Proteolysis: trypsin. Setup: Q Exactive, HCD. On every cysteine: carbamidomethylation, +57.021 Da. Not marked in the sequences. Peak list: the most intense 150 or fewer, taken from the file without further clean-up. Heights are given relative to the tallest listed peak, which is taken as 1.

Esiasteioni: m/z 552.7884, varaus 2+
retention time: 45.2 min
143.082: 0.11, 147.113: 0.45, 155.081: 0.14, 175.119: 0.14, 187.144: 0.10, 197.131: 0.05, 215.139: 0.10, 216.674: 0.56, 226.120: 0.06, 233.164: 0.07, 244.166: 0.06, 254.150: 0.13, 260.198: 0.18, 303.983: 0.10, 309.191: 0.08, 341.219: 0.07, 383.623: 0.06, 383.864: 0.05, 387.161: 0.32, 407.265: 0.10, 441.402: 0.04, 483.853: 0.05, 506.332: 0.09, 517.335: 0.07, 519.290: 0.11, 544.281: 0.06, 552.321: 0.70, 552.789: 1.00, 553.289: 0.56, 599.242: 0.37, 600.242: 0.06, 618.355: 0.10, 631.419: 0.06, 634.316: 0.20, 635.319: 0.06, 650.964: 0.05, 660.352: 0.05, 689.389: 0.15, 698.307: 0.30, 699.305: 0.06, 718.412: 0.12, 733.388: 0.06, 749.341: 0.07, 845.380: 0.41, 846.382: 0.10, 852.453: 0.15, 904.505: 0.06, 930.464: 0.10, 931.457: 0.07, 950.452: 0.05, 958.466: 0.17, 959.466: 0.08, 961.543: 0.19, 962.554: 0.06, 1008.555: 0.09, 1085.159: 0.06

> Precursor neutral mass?
(m/z − 1.00728) × 2 = 1103.562 Da.

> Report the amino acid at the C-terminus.
K = lysine.

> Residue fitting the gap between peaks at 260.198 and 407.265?
Gap of 147.067 observed, consistent with residue mass 147.068 for phenylalanine (F).

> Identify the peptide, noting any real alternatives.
{"RDDPDVFLK": "99%"}

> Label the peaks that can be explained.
{"147.113": "y1", "260.198": "y2", "407.265": "y3", "506.332": "y4", "718.412": "y6", "387.161": "b3", "599.242": "b5", "698.307": "b6", "845.380": "b7", "958.466": "b8", "930.464": "y8-H2O", "544.281": "p-NH3^2+", "552.789": "p^2+", "553.289": "p^2+ isotope", "600.242": "b5 isotope", "699.305": "b6 isotope", "846.382": "b7 isotope", "959.466": "b8 isotope"}